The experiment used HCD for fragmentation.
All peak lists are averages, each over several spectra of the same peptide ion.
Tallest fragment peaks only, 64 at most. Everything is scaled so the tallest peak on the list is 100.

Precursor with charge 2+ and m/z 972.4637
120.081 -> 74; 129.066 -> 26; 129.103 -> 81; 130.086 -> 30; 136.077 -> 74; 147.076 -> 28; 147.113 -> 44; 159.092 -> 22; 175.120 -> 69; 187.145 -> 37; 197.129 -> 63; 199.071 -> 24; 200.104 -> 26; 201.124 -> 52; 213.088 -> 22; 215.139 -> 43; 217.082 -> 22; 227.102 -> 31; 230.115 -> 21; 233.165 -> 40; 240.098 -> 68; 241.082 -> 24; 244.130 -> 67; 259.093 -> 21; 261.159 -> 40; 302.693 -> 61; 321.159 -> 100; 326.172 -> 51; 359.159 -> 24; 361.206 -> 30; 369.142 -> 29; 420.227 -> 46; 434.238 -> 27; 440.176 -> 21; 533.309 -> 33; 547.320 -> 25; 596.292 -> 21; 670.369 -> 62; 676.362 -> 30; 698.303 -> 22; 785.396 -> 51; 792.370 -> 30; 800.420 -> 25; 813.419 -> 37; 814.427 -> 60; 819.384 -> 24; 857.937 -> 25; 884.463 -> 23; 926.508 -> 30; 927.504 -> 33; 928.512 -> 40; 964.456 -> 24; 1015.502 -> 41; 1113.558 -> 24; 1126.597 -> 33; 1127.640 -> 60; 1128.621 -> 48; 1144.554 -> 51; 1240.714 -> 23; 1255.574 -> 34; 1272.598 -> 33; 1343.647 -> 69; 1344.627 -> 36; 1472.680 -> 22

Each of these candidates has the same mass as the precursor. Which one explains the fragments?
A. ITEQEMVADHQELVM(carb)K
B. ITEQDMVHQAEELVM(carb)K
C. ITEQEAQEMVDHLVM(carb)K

Answer: C
b and y ion matches: 9 for A, 6 for B and 13 for C.

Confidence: 99%
Peak labels:
- y1-H2O, 129.103
- y1-NH3, 130.086
- y1, 147.113
- a2, 187.145
- b2-H2O, 197.129
- b2, 215.139
- y2, 321.159
- b3-H2O, 326.172
- int(TEQ), 359.159
- y3, 420.227
- y4, 533.309
- y5, 670.369
- y6, 785.396
- y13-NH3++, 792.370
- y7, 884.463
- y8, 1015.502
- y9, 1144.554
- y10-NH3, 1255.574
- y10, 1272.598
- y11, 1343.647
- y12, 1472.680